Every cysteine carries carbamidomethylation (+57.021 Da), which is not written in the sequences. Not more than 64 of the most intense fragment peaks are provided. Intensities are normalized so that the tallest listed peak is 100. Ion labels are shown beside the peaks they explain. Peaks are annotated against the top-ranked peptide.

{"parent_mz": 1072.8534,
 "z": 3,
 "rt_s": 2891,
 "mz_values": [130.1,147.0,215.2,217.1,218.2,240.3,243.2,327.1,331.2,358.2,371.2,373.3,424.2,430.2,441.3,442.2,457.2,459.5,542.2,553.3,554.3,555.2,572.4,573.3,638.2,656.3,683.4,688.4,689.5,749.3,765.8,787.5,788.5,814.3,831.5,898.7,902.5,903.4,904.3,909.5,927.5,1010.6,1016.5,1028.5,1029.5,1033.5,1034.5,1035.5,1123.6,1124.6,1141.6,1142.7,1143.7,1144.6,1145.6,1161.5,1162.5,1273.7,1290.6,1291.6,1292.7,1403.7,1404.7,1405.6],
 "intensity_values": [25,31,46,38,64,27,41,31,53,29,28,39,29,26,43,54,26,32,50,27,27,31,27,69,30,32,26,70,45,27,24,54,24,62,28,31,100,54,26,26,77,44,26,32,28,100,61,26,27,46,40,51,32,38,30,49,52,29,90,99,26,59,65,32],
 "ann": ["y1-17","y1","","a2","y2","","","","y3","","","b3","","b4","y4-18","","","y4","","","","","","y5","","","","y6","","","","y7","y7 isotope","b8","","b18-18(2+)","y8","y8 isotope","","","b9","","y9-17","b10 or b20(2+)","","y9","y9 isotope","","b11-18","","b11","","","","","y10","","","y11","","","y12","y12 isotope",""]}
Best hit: MLQGPDGDITITNDGATILEQMDVDNQIAK
Estimated confidence: firm
Modifications: none
Calculated monoisotopic mass: 3215.5326 Da
Cleavages seen: 17 of 29
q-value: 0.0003
From protein: T-complex protein 1 subunit epsilon (CCT5, O04450)
Protein's organism: Arabidopsis thaliana
Neutral mass: 3215.538 Da

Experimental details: The sample was sourced from Arabidopsis thaliana. Experimental condition: treatment: CLE45 peptide; material: seedlings; dose: 20 nM; time: 2 h treatment; extract: anti-GFP immunoprecipitate, MAKR5 gel band 60-100 kDa. Digested with trypsin. Acquisition was done on Orbitrap Fusion. The fragment scans are low resolution (about ±0.5 m/z).